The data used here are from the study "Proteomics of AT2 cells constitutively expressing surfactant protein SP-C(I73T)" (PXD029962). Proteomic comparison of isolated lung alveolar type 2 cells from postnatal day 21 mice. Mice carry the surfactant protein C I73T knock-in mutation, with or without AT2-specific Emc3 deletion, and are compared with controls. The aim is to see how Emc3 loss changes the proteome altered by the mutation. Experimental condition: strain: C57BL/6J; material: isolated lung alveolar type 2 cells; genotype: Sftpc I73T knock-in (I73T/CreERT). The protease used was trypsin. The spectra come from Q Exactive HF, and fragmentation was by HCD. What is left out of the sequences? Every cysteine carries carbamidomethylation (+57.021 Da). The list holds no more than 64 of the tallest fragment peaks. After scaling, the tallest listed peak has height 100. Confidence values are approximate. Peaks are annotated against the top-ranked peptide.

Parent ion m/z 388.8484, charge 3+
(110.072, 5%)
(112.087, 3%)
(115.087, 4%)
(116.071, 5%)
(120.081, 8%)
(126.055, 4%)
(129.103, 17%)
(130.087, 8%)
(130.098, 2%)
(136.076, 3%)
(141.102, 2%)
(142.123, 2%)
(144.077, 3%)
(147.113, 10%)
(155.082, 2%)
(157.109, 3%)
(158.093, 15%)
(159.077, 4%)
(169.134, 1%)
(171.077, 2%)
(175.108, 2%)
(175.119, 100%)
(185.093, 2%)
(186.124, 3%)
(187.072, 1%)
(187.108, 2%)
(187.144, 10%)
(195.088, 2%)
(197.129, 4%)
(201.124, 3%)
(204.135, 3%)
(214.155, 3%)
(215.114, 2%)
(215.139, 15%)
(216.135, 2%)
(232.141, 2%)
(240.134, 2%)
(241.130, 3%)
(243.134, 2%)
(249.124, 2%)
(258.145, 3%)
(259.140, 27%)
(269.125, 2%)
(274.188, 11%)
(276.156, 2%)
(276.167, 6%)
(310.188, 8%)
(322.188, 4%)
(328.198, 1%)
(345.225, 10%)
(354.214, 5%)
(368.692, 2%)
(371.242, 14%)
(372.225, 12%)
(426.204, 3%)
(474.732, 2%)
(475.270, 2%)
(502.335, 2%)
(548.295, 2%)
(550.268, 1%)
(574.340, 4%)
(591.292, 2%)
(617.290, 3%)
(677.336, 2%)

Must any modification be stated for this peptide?
No reportable modification.

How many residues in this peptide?
The peptide has 9 residues.

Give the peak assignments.
112.087 -> imm. R-17 | 120.081 -> imm. F | 157.109 -> y1-18 | 158.093 -> y1-17 | 175.119 -> y1 | 322.188 -> y2 | 368.692 -> y5(2+) | 426.204 -> y6(2+) | 474.732 -> y7(2+)

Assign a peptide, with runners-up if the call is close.
ESPDREEFR
Confidence in the match: near certain, 98%

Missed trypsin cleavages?
1, on the C-terminal side of R5.